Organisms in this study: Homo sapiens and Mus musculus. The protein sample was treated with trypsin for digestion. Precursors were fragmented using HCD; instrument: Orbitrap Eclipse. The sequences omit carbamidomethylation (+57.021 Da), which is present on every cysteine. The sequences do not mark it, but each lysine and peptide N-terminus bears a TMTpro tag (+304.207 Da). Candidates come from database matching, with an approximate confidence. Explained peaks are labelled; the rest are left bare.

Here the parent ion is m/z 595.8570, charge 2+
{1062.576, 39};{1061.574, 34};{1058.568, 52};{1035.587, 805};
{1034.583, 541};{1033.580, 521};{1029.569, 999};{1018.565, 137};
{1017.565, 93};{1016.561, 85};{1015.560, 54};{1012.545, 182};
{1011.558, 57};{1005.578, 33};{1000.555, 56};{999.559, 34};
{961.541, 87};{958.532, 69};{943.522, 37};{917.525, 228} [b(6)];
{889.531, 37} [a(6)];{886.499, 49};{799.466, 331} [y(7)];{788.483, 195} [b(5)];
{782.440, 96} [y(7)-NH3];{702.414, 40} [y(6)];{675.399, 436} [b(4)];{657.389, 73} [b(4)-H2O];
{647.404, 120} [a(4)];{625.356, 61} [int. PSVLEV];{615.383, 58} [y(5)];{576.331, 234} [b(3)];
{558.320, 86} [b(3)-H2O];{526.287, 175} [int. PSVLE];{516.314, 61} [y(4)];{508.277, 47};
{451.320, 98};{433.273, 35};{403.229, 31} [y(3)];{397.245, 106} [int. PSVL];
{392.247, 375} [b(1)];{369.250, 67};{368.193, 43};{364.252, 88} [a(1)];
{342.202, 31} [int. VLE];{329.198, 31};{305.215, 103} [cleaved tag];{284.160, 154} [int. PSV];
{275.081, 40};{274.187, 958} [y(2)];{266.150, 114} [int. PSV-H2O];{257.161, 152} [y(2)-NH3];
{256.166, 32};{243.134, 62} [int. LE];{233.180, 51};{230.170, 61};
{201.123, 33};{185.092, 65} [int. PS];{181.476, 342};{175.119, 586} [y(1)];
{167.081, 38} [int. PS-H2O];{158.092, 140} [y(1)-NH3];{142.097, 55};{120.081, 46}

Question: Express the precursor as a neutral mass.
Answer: Result 1189.699 Da; calc: (m/z − 1.00728) × 2.

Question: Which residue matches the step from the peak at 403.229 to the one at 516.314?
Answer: The spacing comes out at 113.085. That corresponds to leucine or isoleucine (L/I), residue mass 113.084.

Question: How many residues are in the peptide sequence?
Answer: Number of residues: 8.

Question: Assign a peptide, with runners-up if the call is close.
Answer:
1. SPSVLEVR (confidence 0.99)

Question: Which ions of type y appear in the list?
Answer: y1, y2, y3, y4, y5, y6 and y7.